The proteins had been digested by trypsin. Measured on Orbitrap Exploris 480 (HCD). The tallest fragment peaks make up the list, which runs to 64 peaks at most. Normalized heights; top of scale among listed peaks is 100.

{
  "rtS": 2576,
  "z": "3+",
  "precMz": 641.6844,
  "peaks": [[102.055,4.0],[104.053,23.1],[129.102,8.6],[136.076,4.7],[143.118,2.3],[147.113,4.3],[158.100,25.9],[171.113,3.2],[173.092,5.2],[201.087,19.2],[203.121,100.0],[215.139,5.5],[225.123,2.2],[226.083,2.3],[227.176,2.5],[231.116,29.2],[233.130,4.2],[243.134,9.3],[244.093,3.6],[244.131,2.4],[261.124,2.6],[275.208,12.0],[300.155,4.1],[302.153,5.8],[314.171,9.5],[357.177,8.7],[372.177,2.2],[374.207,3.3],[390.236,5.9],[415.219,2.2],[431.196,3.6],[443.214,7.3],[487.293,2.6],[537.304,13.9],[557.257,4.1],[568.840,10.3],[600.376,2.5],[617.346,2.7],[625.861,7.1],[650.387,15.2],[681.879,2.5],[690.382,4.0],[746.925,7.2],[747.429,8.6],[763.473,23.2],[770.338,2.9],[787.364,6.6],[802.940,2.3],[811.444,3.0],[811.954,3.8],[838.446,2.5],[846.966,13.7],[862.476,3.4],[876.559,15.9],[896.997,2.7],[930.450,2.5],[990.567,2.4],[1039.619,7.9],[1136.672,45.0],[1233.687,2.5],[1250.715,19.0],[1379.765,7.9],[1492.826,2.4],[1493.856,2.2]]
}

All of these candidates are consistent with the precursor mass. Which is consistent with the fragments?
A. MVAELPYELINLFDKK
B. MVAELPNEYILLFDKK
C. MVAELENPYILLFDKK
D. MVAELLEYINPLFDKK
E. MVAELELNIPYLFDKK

C fits best. The b and y ions that match come to 14 for A, 17 for B, 21 for C, 15 for D and 16 for E.

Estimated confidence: 99%
Fragment ions:
ion	m/z
imm. E	102.055
imm. M	104.053
y1-H2O	129.102
imm. Y	136.076
VA-CO internal	143.118
y1	147.113
VA internal	171.113
AE-CO internal	173.092
AE internal	201.087
a2	203.121
EL-CO internal	215.139
EL-H2O internal	225.123
EN-H2O internal	226.083
IL internal	227.176
b2	231.116
PY-CO internal	233.130
EL internal	243.134
EN internal	244.093
DK internal	244.131
PY internal	261.124
y2	275.208
VAE internal	300.155
b3	302.153
AEL internal	314.171
LEN internal	357.177
ELE internal	372.177
PYI internal	374.207
y3	390.236
b4	431.196
AELE internal	443.214
PYIL internal	487.293
y4	537.304
y9 2+	568.840
PYILL internal	600.376
y10-NH3 2+	617.346
y10 2+	625.861
y5	650.387
y11 2+	690.382
y12 2+	746.925
y12 2+ M+1	747.429
y6	763.473
b7-NH3	770.338
b7	787.364
y13-NH3 2+	802.940
y13 2+	811.444
y14-NH3 2+	838.446
y14 2+	846.966
y7	876.559
y8	1039.619
y9	1136.672
y10-NH3	1233.687
y10	1250.715
y11	1379.765